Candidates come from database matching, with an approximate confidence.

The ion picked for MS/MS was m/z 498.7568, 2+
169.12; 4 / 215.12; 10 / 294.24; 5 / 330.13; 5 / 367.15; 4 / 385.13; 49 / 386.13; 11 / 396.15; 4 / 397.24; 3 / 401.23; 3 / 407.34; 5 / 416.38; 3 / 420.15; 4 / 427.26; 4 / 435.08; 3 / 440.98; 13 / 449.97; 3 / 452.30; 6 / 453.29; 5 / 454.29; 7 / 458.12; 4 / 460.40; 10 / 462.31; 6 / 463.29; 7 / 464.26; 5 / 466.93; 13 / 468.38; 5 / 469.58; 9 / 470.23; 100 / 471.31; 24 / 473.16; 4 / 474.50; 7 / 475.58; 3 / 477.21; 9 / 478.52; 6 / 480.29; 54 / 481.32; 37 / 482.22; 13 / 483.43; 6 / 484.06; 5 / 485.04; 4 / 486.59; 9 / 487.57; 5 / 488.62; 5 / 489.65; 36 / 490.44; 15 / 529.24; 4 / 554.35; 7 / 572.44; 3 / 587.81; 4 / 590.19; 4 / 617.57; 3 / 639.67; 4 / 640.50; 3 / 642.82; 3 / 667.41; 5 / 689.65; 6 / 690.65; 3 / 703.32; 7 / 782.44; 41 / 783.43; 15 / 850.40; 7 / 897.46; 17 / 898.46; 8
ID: VDDLM[Oxidation]IFK
Estimated confidence: 0.55
Runners-up: VDDIIM[Oxidation]FK (prob. 0.45)
Assignments under the best match:
b2: 215.12
y2: 294.24
b3: 330.13
y3: 407.34
precursor-H2O^2: 489.65
y4: 554.35
b5: 590.19
y5: 667.41
b6: 703.32
y6: 782.44
y6 M+1: 783.43
b7: 850.40
y7: 897.46
y7 M+1: 898.46

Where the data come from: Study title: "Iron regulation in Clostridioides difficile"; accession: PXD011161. organism=Clostridioides difficile 050-P50-2011. The sample: material: cells (cytoplasmic proteome); genotype: wild type; treatment: low iron; dose: 0.2 µM iron; time: exponential growth phase; medium: Clostridium difficile minimal medium (CDMM). The peptides come from proteins digested with trypsin. Mass spectrometer LTQ Orbitrap Elite, fragmentation CID. The fragment scans are low resolution (about ±0.5 m/z).